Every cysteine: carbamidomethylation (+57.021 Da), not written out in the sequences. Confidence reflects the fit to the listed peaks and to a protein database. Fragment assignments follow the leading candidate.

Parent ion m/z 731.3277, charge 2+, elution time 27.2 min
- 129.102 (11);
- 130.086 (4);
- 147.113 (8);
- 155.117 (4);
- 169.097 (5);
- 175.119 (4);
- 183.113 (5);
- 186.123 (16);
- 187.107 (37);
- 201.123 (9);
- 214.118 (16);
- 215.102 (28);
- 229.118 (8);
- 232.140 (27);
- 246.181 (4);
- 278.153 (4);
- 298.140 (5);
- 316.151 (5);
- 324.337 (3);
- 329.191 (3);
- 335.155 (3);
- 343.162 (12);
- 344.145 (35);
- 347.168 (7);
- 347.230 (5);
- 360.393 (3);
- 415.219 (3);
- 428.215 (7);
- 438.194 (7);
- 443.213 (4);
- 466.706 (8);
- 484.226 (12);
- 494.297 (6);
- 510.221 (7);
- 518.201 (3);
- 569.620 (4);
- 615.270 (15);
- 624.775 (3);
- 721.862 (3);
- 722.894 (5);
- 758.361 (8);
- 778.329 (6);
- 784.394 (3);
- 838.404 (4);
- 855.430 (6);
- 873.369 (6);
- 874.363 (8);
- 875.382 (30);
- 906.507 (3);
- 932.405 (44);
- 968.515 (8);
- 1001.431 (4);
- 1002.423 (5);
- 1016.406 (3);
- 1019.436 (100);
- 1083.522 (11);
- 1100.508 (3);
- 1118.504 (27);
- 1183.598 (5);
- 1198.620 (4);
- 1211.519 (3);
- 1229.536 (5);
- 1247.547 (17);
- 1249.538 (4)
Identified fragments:
175.119,y1
232.140,y2
347.168,y3
484.226,y4
615.270,y5
778.329,y6
875.382,y7
438.194,y7^2
932.405,y8
466.706,y8^2
1019.436,y9
510.221,y9^2
1118.504,y10
1247.547,y11
215.102,b2
344.145,b3
443.213,b4
1001.431,y9-H2O
1229.536,y11-H2O
187.107,a2
316.151,a3
415.219,a4
201.123,VE-CO internal
229.118,VE internal
Match: N[+0.9840]VEVSGPYMHDGR
Assignment confidence: 95%
Mods: deamidation on N1
Precursor error: +3.7 ppm
Matched intensity: 67%
Cleavages seen: 11 of 12
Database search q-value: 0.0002
Source protein: Cytochrome-c peroxidase (Fjoh_5007, A5F9V9)
Location: 271-283
Species: Flavobacterium johnsoniae
Stretches of unproven order: N1-V2

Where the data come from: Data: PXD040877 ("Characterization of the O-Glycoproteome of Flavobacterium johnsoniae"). Material from Flavobacterium johnsoniae UW101 was analysed. Protease used: trypsin. Data acquired on Orbitrap Fusion Lumos.